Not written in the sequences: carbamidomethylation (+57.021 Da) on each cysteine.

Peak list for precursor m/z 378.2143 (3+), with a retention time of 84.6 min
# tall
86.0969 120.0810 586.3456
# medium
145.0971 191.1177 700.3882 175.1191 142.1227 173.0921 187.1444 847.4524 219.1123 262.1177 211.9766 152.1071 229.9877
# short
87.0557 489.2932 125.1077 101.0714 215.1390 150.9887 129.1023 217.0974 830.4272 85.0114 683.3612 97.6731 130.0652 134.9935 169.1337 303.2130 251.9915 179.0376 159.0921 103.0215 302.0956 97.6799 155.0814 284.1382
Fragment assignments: {"Imm-L/I": 86.0969, "Imm-N": 87.0557, "Imm-F": 120.0810, "int. TA-CO": 145.0971, "int. TA-H2O": 155.0814, "Imm-W": 159.0921, "int. TA": 173.0921, "y1+": 175.1191, "a2+": 187.1444, "int. AF-CO": 191.1177, "b2+": 215.1390, "int. AF": 219.1123, "int. FN": 262.1177, "int. PW": 284.1382, "y2+": 303.2130, "y3+": 489.2932, "y4+": 586.3456, "y5-NH3+": 683.3612, "y5+": 700.3882, "b7+": 830.4272, "y6+": 847.4524}
Sequence: LTAFNPWKR [high]
Mods: none | Chemical formula: C54H81N15O12 | Calculated monoisotopic mass: 1131.6189 Da | Precursor mass error: +1.9 ppm | Protein match: Uncharacterized protein (LtaPh_0500300, A0A640K9E8) | Species: Leishmania tarentolae

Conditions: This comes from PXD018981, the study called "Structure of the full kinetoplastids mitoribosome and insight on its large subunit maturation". Species listed for the study: Leishmania tarentolae and Trypanosoma cruzi cruzi. The peptides come from proteins digested with trypsin. Instrument: Q Exactive; fragmentation: HCD.